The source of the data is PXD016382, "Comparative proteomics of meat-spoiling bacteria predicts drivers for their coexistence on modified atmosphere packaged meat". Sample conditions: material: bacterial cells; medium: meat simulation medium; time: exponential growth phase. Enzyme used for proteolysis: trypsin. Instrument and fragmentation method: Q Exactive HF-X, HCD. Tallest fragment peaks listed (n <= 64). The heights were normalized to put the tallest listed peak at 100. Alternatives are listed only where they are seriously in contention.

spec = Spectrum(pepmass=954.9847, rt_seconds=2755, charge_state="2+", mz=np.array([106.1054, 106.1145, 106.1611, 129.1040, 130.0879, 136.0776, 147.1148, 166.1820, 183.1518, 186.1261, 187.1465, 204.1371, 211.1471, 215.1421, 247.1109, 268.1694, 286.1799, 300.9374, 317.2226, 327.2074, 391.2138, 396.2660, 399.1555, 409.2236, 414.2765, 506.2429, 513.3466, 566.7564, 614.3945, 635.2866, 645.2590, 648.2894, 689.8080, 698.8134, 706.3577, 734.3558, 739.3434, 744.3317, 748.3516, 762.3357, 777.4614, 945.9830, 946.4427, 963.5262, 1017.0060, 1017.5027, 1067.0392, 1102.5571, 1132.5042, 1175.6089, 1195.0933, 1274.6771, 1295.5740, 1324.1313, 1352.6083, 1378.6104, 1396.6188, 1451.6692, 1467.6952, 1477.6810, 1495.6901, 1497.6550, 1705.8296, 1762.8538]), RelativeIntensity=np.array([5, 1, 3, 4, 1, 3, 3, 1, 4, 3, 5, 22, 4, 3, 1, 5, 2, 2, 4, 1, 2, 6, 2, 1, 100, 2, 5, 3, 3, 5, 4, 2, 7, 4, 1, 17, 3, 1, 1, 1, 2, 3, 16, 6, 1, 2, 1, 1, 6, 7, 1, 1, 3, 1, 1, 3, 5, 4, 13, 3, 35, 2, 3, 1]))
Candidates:
- SFRDEVPDGEYTVPLGK, probability 99%
PTMs: none
Chemical formula: C85H129N21O29
Calculated monoisotopic mass: 1907.9265 Da
Precursor error: +14.8 ppm
Explained intensity: 87%
Bonds covered: 12 of 16
Precursor neutral mass: 1907.955 Da
Marked peaks: {"y(1)-H2O": 129.1040, "y(1)-NH3": 130.0879, "immonium Y": 136.0776, "y(1)": 147.1148, "internal-PL-CO": 183.1518, "y(2)-H2O": 186.1261, "y(2)": 204.1371, "internal-PL": 211.1471, "internal-PLG": 268.1694, "y(3)": 317.2226, "b(3)": 391.2138, "y(4)-H2O": 396.2660, "internal-PDGE": 399.1555, "y(4)": 414.2765, "b(4)": 506.2429, "y(5)": 513.3466, "b(10)++": 566.7564, "y(6)": 614.3945, "b(5)": 635.2866, "b(11)++": 648.2894, "b(12)-H2O++": 689.8080, "b(12)++": 698.8134, "a(6)": 706.3577, "b(6)": 734.3558, "b(13)-H2O++": 739.3434, "b(13)++": 748.3516, "y(7)": 777.4614, "prec-H2O++": 945.9830, "b(8)": 946.4427, "y(9)": 963.5262, "b(10)": 1132.5042, "y(11)": 1175.6089, "y(12)": 1274.6771, "b(11)": 1295.5740, "b(12)-H2O": 1378.6104, "b(12)": 1396.6188, "a(13)": 1467.6952, "b(13)-H2O": 1477.6810, "b(13)": 1495.6901, "b(15)": 1705.8296, "b(16)": 1762.8538}